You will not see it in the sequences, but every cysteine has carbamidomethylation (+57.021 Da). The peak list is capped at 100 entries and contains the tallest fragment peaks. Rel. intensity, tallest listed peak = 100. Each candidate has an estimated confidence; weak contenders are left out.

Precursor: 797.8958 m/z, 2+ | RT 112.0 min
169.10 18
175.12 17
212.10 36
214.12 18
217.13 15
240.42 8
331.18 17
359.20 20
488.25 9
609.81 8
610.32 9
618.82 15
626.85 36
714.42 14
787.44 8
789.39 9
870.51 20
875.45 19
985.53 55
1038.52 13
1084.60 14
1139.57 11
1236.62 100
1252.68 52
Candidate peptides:
#1 GGPFPTYSTLQGVDR | 90%
PTMs: none
Error: -1.0 ppm
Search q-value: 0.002
From protein: NADH-quinone oxidoreductase subunit B (nuoB, O67334)
Residues: 104-118
Protein's organism: Aquifex aeolicus
Termini: one end was not made by the enzyme
Stretches of unproven order: G1-P3, S8-D14
Ion assignments: 175.12 y1, 212.10 b3, 609.81 y11-H2O++, 618.82 y11++, 789.39 parent-NH3++, 875.45 y8, 1038.52 y9, 1139.57 y10, 1236.62 y11

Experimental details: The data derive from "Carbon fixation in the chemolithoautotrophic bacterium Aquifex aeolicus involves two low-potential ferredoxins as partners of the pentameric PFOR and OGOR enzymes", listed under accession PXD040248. The analysed material came from Aquifex aeolicus. The sample: strain: VF5; material: cells; medium: SME mineral medium with thiosulfate under H2/CO2; time: late exponential phase; extract: total protein extract (5% SDS), S-Trap digestion. The protease here was trypsin. The mass spectrometer used was Q Exactive, with HCD as the fragmentation method.